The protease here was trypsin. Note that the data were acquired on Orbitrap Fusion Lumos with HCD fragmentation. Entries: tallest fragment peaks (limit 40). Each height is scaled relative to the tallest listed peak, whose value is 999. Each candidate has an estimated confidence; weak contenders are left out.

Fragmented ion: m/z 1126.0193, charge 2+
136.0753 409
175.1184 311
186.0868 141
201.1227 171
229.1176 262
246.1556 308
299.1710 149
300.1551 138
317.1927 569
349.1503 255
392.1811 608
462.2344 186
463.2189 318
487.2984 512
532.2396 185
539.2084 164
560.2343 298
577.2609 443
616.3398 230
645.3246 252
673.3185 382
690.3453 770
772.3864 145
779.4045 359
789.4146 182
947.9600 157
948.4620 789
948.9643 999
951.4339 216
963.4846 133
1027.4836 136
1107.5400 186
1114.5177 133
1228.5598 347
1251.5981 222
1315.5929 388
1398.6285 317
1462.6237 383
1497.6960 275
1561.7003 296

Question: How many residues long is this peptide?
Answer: 21 amino acid residues.

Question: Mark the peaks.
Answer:
136.0753	imm(Y)
175.1184	y1
186.0868	AN internal
201.1227	a2
229.1176	b2
246.1556	y2
299.1710	ANI internal
300.1551	EGL internal
317.1927	y3
349.1503	YAN internal
392.1811	b3
462.2344	LYAN internal
463.2189	b4
487.2984	y5
560.2343	b5-NH3
577.2609	b5
616.3398	y6
673.3185	b6-NH3
690.3453	b6
772.3864	b7-NH3
779.4045	y7
789.4146	b7
963.4846	y9-CH4SO
1027.4836	y9
1107.5400	y11-CH4SO
1114.5177	y10
1228.5598	y12
1251.5981	y13-CH4SO
1315.5929	y13
1398.6285	y14-CH4SO
1462.6237	y14
1497.6960	y15-CH4SO
1561.7003	y15

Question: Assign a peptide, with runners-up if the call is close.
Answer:
1. DLYANIVM(ox)SGGSTM(ox)YEGLAAR, probability 99%

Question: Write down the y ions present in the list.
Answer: y1, y2, y3, y5, y6, y7, y9, y10, y12, y13, y14 and y15.

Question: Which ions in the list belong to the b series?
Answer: b2, b3, b4, b5, b6 and b7.